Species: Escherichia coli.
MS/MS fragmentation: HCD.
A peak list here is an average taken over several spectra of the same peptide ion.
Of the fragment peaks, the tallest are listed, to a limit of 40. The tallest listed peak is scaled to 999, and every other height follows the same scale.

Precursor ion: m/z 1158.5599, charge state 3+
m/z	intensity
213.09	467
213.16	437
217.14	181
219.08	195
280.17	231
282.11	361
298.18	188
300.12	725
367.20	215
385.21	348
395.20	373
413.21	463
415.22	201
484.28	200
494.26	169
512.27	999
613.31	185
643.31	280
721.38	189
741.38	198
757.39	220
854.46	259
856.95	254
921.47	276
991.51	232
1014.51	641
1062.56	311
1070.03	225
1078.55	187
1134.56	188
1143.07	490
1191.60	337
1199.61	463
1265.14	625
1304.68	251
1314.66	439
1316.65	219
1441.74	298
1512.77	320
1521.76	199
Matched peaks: 415.22 [y3 +HMK]; 512.27 [y4 +P]; 613.31 [y5 +T]; 741.38 [y6 +Q]; 854.46 [y7 +L]; 991.51 [y8 +H]; 1062.56 [y9 +A]; 1191.60 [y10 +E]; 1304.68 [y11 +L]; 1441.74 [y12 +H]; 721.38 [y12²⁺]; 1512.77 [y13 +A]; 856.95 [y15²⁺ +SI]; 921.47 [y16²⁺ +E]; 1014.51 [y17²⁺ +W]; 1078.55 [y18²⁺ +Q]; 1143.07 [y19²⁺ +E]; 1199.61 [y20²⁺ +I]; 1265.14 [y21²⁺ +M]; 1314.66 [y22²⁺ +V]; 494.26 [y4-H2O]; 1070.03 [y18-NH3²⁺]; 1134.56 [y19-NH3²⁺]; 1521.76 [b27-NH3²⁺]; 213.09 [internal PD]; 213.16 [internal IV]; 219.08 [internal M[+15.9949]A]; 282.11 [internal PDS-H2O]; 300.12 [internal PDS]; 413.21 [internal PDSI]; 643.31 [internal PDSIVM]
Match: QSM[+15.9949]APDSIVMIEQWESIAHLEAHLQTPHMK, confident
Elemental formula: C151H237N41O47S3
Calculated monoisotopic mass: 3472.6578 Da
Explained intensity: 83%
Backbone bonds with an ion: 19 of 29
From protein: Probable quinol monooxygenase YgiN (ygiN, P0ADU2)
Location: 53-82
Species: Escherichia coli